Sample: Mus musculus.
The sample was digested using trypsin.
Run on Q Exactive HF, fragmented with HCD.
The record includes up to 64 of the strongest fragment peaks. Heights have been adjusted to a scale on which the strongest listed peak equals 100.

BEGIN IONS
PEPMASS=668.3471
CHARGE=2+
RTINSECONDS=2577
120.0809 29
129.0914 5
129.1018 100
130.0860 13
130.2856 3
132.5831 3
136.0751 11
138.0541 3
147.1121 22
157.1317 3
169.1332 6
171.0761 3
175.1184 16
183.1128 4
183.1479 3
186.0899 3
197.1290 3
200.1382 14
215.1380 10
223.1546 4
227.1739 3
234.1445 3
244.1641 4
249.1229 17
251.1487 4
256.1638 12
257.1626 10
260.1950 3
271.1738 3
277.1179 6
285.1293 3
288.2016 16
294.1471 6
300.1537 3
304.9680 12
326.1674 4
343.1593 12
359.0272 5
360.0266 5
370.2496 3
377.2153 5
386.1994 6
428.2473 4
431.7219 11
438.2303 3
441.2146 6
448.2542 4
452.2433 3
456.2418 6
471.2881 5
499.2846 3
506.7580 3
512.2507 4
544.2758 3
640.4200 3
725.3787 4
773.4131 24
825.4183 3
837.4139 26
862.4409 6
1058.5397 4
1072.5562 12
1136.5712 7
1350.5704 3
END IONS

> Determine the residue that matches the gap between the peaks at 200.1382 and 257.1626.
Difference 57.0244, in line with glycine (G) (residue mass 57.0215).

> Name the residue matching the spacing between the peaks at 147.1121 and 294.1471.
With a residue mass of 147.0354, methionine (M) with oxidation matches the gap of 147.0350.

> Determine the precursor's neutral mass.
Neutral mass = 2 × (m/z − 1.00728) = 1334.680 Da.

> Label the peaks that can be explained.
147.1121 (y1 +K), 294.1471 (y2 +M[Oxidation]), 441.2146 (y3 +F), 512.2507 (y4 +A), 837.4139 (y7 +PEV), 200.1382 (b2 +AK), 257.1626 (b3 +G), 386.1994 (b4 +E), 499.2846 (b5 +I), 725.3787 (b7 +PE), 129.1018 (y1-H2O), 130.0860 (y1-NH3), 277.1179 (y2-NH3), 377.2153 (y3-CH4SO), 448.2542 (y4-CH4SO), 773.4131 (y7-CH4SO), 1072.5562 (y10-CH4SO), 183.1128 (b2-NH3), 471.2881 (a5), 300.1537 (int. GEI), 326.1674 (int. PEV), 428.2473 (int. KGEI), 544.2758 (int. PEVAF), 120.0809 (imm. F)

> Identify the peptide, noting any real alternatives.
AKGEIPEVAFM[Oxidation]K - confident

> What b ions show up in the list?
b2, b3, b4, b5 and b7.

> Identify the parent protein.
Nuclear RNA export factor 1 (Nxf1, Q99JX7), residues 607 to 618.

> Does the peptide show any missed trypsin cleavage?
1, on the C-terminal side of K2.